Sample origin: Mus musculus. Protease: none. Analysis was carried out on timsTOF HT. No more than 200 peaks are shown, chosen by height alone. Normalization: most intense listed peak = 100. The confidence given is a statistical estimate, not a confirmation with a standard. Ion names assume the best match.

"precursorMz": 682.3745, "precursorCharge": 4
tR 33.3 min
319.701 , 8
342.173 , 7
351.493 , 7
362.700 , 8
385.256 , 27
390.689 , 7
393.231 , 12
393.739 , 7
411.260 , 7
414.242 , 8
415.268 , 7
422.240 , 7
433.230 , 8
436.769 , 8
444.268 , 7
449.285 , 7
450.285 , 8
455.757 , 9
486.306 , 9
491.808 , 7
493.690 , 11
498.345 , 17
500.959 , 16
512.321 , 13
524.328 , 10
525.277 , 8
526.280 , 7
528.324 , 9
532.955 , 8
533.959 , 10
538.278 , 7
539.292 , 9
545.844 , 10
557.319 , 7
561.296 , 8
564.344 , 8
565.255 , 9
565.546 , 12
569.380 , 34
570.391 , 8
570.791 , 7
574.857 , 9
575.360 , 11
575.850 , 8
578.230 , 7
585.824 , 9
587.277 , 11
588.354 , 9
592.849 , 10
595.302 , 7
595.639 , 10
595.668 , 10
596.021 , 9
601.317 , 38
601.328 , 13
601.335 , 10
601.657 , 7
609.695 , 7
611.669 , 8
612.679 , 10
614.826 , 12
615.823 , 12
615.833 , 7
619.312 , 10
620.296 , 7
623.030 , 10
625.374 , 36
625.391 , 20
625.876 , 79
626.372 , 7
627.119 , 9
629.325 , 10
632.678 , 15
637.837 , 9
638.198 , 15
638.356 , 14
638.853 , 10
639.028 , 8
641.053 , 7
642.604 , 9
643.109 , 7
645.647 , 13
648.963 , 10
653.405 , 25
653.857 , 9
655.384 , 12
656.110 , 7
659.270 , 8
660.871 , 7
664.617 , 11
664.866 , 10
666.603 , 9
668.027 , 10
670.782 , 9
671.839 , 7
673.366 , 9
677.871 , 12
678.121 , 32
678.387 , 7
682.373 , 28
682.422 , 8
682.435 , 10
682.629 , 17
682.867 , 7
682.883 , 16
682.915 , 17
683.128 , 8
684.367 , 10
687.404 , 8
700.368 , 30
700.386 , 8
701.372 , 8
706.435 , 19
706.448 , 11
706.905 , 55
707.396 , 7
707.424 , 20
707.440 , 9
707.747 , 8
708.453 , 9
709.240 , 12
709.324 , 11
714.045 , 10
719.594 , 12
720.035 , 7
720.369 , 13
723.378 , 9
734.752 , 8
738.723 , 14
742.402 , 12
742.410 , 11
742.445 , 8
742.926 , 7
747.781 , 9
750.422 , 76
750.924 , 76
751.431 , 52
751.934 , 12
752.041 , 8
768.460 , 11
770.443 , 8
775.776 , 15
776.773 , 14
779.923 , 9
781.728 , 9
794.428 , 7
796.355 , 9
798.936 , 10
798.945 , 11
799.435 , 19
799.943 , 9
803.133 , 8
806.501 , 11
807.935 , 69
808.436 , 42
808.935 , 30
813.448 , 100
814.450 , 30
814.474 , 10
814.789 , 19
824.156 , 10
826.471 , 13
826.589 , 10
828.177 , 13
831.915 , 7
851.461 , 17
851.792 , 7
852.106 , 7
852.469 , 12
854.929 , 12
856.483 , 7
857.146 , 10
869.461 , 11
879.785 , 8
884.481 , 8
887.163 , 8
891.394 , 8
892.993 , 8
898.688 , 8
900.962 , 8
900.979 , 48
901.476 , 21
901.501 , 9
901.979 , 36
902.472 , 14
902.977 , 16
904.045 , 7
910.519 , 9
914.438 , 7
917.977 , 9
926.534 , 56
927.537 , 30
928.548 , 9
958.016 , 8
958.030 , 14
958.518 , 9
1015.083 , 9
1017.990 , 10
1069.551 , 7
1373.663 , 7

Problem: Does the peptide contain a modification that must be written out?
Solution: No modification to report.

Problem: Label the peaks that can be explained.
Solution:
| m/z | ion |
|---|---|
| 385.256 | y3 |
| 498.345 | y4 |
| 569.380 | y5 |
| 706.435 | y6 |
| 524.328 | y9^2+ |
| 574.857 | y10^2+ |
| 625.374 | y11^2+ |
| 706.905 | y12^2+ |
| 750.422 | y13^2+ |
| 807.935 | y14^2+ |
| 900.979 | y15^2+ |
| 775.776 | y20^3+ |
| 664.617 | y23^4+ |
| 587.277 | b6 |
| 700.368 | b7 |
| 813.448 | b8 |
| 926.534 | b9 |
| 720.035 | b19^3+ |
| 851.461 | b23^3+ |
| 798.936 | y14-H2O^2+ |
| 799.435 | y14-NH3^2+ |
| 342.173 | b7-NH3^2+ |
| 831.915 | b15-NH3^2+ |
| 677.871 | parent-H2O^4+ |
| 678.121 | parent-NH3^4+ |
| 682.373 | parent^4+ |
| 575.360 | y10^2+ isotope |
| 664.866 | y23^4+ isotope |
| 682.629 | parent^4+ isotope |
| 682.883 | parent^4+ 2nd isotope |
| 683.128 | parent^4+ 3rd isotope |
| 701.372 | b7 isotope |
| 720.369 | b19^3+ isotope |
| 750.924 | y13^2+ isotope |
| 751.431 | y13^2+ 2nd isotope |
| 751.934 | y13^2+ 3rd isotope |
| 799.943 | y14-NH3^2+ isotope |
| 808.436 | y14^2+ isotope |
| 808.935 | y14^2+ 2nd isotope |
| 814.450 | b8 isotope |
| 851.792 | b23^3+ isotope |
| 901.476 | y15^2+ isotope |
| 901.979 | y15^2+ 2nd isotope |
| 927.537 | b9 isotope |
| 928.548 | b9 2nd isotope |

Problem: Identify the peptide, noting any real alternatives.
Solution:
- ASQDGKLIIWDSYTTNKVHAIPLR (confident, 99%)